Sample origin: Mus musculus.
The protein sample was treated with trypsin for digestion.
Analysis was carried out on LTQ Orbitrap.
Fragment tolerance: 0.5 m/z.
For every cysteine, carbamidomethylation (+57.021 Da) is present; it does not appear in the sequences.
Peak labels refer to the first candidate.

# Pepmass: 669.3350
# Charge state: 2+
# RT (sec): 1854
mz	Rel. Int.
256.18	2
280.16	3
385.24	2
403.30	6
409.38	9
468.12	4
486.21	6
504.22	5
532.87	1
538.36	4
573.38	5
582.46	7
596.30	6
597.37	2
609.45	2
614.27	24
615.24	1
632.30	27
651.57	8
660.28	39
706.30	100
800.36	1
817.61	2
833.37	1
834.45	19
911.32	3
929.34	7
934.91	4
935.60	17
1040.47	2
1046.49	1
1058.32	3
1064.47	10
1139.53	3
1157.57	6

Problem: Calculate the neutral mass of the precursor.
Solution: By the relation M = (m/z − 1.00728) × 2, M is 1336.655 Da.

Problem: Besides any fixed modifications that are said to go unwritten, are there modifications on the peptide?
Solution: Reportable modification: yes; a heavy SILAC label on R12.

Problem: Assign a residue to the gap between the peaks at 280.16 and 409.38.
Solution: The spacing of 129.22 matches glutamate (E), whose residue mass is 129.04.

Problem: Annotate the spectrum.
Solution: [(280.16, "y2 +VR(+6.02)"), (409.38, "y3 +E"), (538.36, "y4 +E"), (706.30, "y6 +PA"), (834.45, "y7 +Q"), (935.60, "y8 +T"), (468.12, "y8^2+"), (1064.47, "y9 +E"), (582.46, "y10^2+ +V"), (403.30, "b4"), (504.22, "b5 +T"), (632.30, "b6 +Q"), (800.36, "b8 +PA"), (929.34, "b9 +E"), (1058.32, "b10 +E"), (1157.57, "b11 +V"), (1046.49, "y9-18"), (573.38, "y10-18^2+"), (256.18, "b3-18"), (385.24, "b4-18"), (486.21, "b5-18"), (614.27, "b6-18"), (911.32, "b9-18"), (1040.47, "b10-18"), (1139.53, "b11-18"), (660.28, "precursor-18^2+")]

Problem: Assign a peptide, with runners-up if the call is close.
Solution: SSVETQPAEEVR(+6.02) 99%

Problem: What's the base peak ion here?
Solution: mz=706.30; ion=y6; description=the last 6 residues (PAEEVR), charge 1+